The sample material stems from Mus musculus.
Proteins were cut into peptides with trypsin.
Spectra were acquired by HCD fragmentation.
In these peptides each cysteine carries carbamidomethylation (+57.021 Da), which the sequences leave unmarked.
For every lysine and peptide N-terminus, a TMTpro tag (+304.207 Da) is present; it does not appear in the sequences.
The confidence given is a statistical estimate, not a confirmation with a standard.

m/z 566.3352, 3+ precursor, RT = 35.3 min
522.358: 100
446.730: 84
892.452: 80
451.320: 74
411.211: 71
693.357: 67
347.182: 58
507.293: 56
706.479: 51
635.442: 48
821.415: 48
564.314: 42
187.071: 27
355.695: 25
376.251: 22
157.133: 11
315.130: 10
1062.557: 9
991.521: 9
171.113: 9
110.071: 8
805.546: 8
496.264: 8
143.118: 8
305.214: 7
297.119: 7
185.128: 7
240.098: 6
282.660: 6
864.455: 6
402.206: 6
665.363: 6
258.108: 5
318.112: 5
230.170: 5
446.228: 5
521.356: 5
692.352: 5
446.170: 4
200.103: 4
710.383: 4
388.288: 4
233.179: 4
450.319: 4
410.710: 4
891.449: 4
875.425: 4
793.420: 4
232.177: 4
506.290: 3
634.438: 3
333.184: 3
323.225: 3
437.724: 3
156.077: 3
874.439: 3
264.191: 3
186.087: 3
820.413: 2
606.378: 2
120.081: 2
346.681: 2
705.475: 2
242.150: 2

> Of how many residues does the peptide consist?
Peptide length = 11 residues.

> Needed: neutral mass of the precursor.
It is 1695.984 Da, since (m/z − 1.00728) × 3 gives that value.

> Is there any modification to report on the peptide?
No, none.

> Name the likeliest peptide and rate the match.
AMGEQAVALAK
Confidence in the match: 0.99

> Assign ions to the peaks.
143.12 = int AV-CO | 157.13 = int AL-CO | 171.11 = int AV | 185.13 = int AL | 187.07 = int GE | 200.10 = int QA | 240.10 = int EQ-H2O | 242.15 = int AVA | 258.11 = int EQ | 297.12 = int GEQ-H2O | 305.21 = tag ion | 315.13 = int GEQ | 318.11 = int MGE | 376.25 = b1 | 446.17 = int MGEQ | 451.32 = y1 | 507.29 = b2 | 522.36 = y2 | 564.31 = b3 | 635.44 = y3 | 665.36 = a4 | 693.36 = b4 | 706.48 = y4 | 793.42 = a5 | 805.55 = y5 | 821.42 = b5 | 864.46 = a6 | 874.44 = b6-H2O | 875.43 = b6-NH3 | 892.45 = b6 | 991.52 = b7 | 1062.56 = b8

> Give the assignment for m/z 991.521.
m/z 991.521 is assigned as b7, that is, the first 7 residues (AMGEQAV), charge 1+.